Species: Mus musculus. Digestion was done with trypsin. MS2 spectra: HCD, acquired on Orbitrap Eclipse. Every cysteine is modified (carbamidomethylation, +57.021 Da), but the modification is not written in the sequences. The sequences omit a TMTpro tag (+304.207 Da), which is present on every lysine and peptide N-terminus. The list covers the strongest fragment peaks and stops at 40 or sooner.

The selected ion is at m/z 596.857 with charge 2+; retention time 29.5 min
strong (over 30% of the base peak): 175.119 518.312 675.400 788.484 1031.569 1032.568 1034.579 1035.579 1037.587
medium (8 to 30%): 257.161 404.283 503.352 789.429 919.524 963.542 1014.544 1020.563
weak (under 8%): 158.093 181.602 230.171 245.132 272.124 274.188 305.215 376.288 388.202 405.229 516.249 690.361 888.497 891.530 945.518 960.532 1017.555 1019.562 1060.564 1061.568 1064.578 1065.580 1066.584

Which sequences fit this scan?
{"VVGDLMVR": "99%"}

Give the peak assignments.
158.093 = y1-NH3, 175.119 = y1, 245.132 = internal LM, 257.161 = y2-NH3, 272.124 = internal VGD, 274.188 = y2, 305.215 = tag ion, 376.288 = a1, 388.202 = y3-NH3, 404.283 = b1, 405.229 = y3, 503.352 = b2, 518.312 = y4, 675.400 = b4, 690.361 = y6, 788.484 = b5, 789.429 = y7, 891.530 = a6, 919.524 = b6

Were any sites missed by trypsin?
The peptide contains none.